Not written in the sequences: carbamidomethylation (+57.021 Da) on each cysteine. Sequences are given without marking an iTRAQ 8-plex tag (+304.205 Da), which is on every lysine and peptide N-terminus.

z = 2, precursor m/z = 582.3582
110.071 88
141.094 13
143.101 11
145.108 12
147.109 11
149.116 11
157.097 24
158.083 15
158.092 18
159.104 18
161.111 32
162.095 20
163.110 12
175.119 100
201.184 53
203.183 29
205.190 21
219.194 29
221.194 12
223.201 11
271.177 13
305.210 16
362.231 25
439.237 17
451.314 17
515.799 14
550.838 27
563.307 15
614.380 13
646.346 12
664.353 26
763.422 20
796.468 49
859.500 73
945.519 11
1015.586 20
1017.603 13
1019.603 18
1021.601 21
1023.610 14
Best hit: GSNTVLLR
Estimated confidence: 99%
Next best: none found
Modifications: only the fixed ones | Chemical formula: C43[13C]7H90N15[15N]O15 | Theoretical neutral mass: 1162.6977 Da | Share of listed intensity explained: 25% | Bonds covered: 5 of 7 | Protein: Large ribosomal subunit protein uL15/eL18 domain-containing protein (PTTT1_LOCUS36410, A0A8J9SA13) | Position in protein: 134-141 | Species: Phaeodactylum tricornutum
Assignments:
* 158.092 = y1-NH3
* 175.119 = y1
* 271.177 = y2-NH3
* 305.210 = whole tag
* 362.231 = b1
* 563.307 = b3
* 646.346 = b4-H2O
* 664.353 = b4
* 763.422 = b5

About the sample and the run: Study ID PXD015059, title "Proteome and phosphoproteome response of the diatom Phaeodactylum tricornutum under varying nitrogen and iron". The biological material was derived from Phaeodactylum tricornutum. Experimental condition: material: cells. The peptides result from digestion with trypsin. Acquisition instrument: LTQ Orbitrap Velos.